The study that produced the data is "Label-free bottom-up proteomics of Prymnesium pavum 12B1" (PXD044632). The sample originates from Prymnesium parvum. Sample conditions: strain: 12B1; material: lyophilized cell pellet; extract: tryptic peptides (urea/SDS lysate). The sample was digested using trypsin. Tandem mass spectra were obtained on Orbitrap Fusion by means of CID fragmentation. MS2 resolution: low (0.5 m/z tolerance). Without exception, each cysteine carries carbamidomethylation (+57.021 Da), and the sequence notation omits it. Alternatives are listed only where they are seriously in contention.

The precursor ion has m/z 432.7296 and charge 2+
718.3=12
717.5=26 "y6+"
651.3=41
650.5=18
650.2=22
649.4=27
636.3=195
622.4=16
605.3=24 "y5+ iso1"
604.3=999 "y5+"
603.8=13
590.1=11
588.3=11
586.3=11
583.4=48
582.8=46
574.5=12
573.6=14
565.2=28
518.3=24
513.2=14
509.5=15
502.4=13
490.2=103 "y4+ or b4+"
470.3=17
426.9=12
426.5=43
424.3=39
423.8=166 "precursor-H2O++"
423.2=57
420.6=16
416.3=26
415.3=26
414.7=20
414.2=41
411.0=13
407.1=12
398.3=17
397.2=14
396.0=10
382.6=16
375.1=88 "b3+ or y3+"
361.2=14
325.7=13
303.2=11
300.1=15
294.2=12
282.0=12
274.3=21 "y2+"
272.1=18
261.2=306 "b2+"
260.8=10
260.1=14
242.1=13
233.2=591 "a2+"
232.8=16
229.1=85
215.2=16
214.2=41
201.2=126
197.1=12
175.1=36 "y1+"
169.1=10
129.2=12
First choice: FINDTVR [confident]
Mods: none
Elemental formula: C38H61N11O12
Share of listed intensity explained: 62%
Backbone bonds with an ion: 4 of 6
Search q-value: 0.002
Protein: Cwf15/Cwc15 cell cycle control protein (AB1Y20_010950, A0AB34IUA1)
Position in protein: 219-225
Taxon: Prymnesium parvum
Residues whose order the peaks leave open: N3-T5